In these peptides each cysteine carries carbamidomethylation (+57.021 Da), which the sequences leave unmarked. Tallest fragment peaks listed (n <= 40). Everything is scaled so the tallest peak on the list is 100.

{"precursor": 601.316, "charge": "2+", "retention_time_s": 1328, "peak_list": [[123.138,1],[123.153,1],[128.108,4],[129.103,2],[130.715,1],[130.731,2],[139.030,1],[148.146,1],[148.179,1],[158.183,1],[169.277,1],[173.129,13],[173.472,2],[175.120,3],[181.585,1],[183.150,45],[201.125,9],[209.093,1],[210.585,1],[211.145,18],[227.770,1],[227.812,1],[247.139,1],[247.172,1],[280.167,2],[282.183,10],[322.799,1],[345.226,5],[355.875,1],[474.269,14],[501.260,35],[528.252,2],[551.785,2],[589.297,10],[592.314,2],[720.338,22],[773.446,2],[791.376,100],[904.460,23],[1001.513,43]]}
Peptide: VTPIAMDEGLR
Match confidence: 99%
Molecular formula: C51H88N14O17S
Calculated monoisotopic mass: 1200.6173 Da
Fragment assignments: 173.129 a2+, 175.120 y1+, 183.150 internal PI-CO, 201.125 b2+, 211.145 internal PI, 280.167 b3-H2O+, 282.183 internal PIA, 345.226 y3+, 474.269 y4+, 501.260 y9++, 528.252 internal PIAMD, 551.785 y10++, 589.297 y5+, 592.314 prec-H2O++, 720.338 y6+, 791.376 y7+, 904.460 y8+, 1001.513 y9+

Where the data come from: Species of origin: Candidatus Kuenenia stuttgartensis. Sample details: run type: fraction series; strain: CSTR1; material: cell extract; extract: size exclusion fraction F18 (0.5 mL); fraction: F18. Proteins were cut into peptides with trypsin. Data were collected with HCD fragmentation on Orbitrap Fusion.